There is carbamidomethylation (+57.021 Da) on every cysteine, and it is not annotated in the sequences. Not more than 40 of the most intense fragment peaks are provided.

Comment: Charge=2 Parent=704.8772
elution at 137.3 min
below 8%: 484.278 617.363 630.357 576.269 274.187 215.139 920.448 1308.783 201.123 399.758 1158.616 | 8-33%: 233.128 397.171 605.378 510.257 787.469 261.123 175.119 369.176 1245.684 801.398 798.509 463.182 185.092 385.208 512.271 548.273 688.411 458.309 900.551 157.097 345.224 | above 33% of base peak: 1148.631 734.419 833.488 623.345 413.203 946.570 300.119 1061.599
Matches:
- YPSDLVEFLAVR: near certain
Modified residues: none | Molecular formula: C66H101N15O19 | Monoisotopic mass: 1407.7398 Da | Mass error: +0.0 ppm | Explained intensity: 75% | Bonds covered: 11 of 11 | Protein's organism: Aquifex aeolicus | Observed mass: 1407.740 Da | Peptide ends: one end was not made by the enzyme
Matched peaks: {"internal PS-CO": 157.097, "y1": 175.119, "internal PS": 185.092, "a2": 233.128, "b2": 261.123, "y2": 274.187, "internal PSD": 300.119, "y3": 345.224, "internal PSDL": 413.203, "y4": 458.309, "b4": 463.182, "internal PSDLV": 512.271, "a5": 548.273, "b5": 576.269, "y5": 605.378, "y11++": 623.345, "y6": 734.419, "y7": 833.488, "y8": 946.570, "y9": 1061.599, "y10": 1148.631, "y11": 1245.684}

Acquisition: The material is from Aquifex aeolicus. Experimental condition: strain: VF5; material: cells; medium: SME mineral medium with thiosulfate under H2/CO2; time: late exponential phase; extract: total protein extract (5% SDS), S-Trap digestion. The digestion used trypsin. Spectra were acquired by HCD fragmentation; the instrument was Q Exactive.